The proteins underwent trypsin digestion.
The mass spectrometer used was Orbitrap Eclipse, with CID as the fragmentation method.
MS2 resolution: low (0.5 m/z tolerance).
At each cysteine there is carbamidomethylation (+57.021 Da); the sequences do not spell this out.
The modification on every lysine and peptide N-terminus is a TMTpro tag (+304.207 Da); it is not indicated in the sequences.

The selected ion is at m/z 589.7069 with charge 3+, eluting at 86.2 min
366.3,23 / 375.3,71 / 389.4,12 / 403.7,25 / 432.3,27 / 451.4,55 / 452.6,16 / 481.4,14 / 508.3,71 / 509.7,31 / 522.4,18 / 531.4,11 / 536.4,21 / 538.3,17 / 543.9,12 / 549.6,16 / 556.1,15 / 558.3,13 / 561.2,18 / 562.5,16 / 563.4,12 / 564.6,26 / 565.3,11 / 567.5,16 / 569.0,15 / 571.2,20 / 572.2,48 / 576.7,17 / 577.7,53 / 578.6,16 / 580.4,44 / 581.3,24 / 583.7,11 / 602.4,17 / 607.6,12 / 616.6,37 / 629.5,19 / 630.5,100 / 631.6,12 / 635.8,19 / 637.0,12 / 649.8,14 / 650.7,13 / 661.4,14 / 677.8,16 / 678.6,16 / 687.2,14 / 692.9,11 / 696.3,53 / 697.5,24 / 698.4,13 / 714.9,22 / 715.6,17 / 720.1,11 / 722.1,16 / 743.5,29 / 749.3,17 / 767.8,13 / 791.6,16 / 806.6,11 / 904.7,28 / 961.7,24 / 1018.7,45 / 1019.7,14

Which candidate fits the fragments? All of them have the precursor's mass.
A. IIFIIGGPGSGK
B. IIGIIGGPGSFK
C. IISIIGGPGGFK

A
Per candidate, the matched b and y ions number 13 for A, 2 for B and 2 for C.

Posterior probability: 0.99
Fragment assignments:
| m/z | ion |
|---|---|
| 451.4 | y1 |
| 508.3 | y2 |
| 375.3 | y5^2 |
| 806.6 | y6 |
| 403.7 | y6^2 |
| 432.3 | y7^2 |
| 531.4 | b2 |
| 791.6 | b4 |
| 904.7 | b5 |
| 961.7 | b6 |
| 481.4 | b6^2 |
| 1018.7 | b7 |
| 509.7 | b7^2 |
| 558.3 | b8^2 |
| 630.5 | b10^2 |
| 1019.7 | b7 M+1 |